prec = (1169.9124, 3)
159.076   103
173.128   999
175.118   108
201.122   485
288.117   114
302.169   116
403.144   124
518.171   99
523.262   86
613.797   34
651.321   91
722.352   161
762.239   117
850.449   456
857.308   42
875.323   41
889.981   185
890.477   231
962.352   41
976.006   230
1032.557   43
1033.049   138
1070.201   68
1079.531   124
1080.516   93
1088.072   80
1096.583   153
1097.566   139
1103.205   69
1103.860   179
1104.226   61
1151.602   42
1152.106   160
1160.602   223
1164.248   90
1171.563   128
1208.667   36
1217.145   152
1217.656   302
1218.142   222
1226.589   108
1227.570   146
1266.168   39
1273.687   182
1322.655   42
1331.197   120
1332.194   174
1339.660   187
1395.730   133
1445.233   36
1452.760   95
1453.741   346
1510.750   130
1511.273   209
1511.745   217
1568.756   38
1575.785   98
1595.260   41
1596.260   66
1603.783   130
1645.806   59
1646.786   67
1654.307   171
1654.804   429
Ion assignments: int(TG) (159.076); a2+ (173.128); y1+ (175.118); b2+ (201.122); int(TGE) (288.117); b3+ (302.169); int(TGED) (403.144); y4+ (523.262); y10++ (613.797); y5+ (651.321); y6+ (722.352); y7+ (850.449); y15++ (889.981); y15++ isotope (890.477); b9+ (962.352); y17++ (976.006); y18++ (1032.557); y9+ (1079.531); y19-NH3++ (1088.072); y19++ (1096.583); y29+++ (1103.205); y20-H2O++ (1151.602); y20-NH3++ (1152.106); y20++ (1160.602); parent-NH3+++ (1164.248); y21++ (1217.145); y21++ isotope (1217.656); y10+ (1226.589); y22++ (1273.687); y11-NH3+ (1322.655); y23++ (1331.197); y11+ (1339.660); y24++ (1395.730); y12+ (1452.760); y26++ (1510.750); y28-NH3++ (1595.260); y28++ (1603.783); y29-NH3++ (1645.806); y29++ (1654.307); y29++ isotope (1654.804)
Matches:
#1 TVTGEDDEDLIQQIGDRAVILFNDKAQGYQR (0.99)
PTMs: none | Molecular formula: C150H239N43O54 | Theoretical neutral mass: 3506.7278 Da | Precursor mass error: -3.5 ppm | Explained intensity: 71% | Bond coverage: 21 of 30 | Observed mass: 3506.715 Da | Residues whose order the peaks leave open: T1-V2, G4-E5, G15-D16, R17-V19, N23-D24, G28-Q30

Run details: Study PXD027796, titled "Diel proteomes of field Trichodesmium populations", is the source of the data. Conditions of this sample: organism: Trichodesmium; material: colonies of mixed morphology; setting: open ocean surface, subtropical Atlantic; extract: SDS protein extract, tryptic digest. Proteins were proteolysed with trypsin. Acquisition was done on Q Exactive HF.